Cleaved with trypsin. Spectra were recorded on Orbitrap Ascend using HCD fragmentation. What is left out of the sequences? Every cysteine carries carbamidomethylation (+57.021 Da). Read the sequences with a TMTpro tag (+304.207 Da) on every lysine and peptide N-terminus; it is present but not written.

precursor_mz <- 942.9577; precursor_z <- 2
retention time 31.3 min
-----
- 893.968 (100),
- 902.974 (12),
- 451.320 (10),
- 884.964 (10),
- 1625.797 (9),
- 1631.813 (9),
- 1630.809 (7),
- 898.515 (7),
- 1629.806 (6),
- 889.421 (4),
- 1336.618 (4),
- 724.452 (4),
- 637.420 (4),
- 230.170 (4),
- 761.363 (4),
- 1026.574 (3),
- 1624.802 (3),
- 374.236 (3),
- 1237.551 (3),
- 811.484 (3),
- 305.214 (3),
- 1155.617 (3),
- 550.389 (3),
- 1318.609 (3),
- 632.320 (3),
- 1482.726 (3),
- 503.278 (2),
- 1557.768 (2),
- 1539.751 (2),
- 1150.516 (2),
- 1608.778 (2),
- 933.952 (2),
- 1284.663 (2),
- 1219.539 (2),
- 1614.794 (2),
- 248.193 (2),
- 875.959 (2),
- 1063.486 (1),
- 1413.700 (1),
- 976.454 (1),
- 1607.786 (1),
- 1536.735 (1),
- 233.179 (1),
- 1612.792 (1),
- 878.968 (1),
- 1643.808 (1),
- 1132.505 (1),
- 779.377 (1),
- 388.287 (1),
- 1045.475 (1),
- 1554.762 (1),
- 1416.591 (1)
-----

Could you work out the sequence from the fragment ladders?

Given a precursor m/z of 942.9577 and a charge of 2+, the neutral mass equals 1883.901 Da.

The y ladder begins at 19.018 (water plus a proton) and is read from the C-terminus:
y1 451.320: +432.302 = K(+304.21)
y2 550.389: +99.069 = V
y3 637.420: +87.031 = S
y4 724.452: +87.032 = S
y5 811.484: +87.032 = S
y6 898.515: +87.031 = S
y7 1026.574: +128.059 = Q
y8 1155.617: +129.043 = E
y9 1284.663: +129.046 = E
y10 1413.700: +129.037 = E
Step from the final y ion to the whole peptide (MH+): 471.21 = S(+79.97) with the terminal +304.21

Peptide: S[Phospho]EEEQSSSSVK | calculated mass: 1883.901 Da.

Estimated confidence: 99%
Annotated peaks:
* 305.21 = cleaved tag
* 451.32 = y1
* 503.28 = b2-H3PO4
* 550.39 = y2
* 632.32 = b3-H3PO4
* 637.42 = y3
* 724.45 = y4
* 761.36 = b4-H3PO4
* 811.48 = y5
* 889.42 = b5-H3PO4
* 893.97 = precursor-H3PO4++
* 898.52 = y6
* 933.95 = precursor-H2O++
* 976.45 = b6-H3PO4
* 1026.57 = y7
* 1063.49 = b7-H3PO4
* 1150.52 = b8-H3PO4
* 1155.62 = y8
* 1237.55 = b9-H3PO4
* 1284.66 = y9
* 1336.62 = b10-H3PO4
* 1413.70 = y10
* 1416.59 = b10-H2O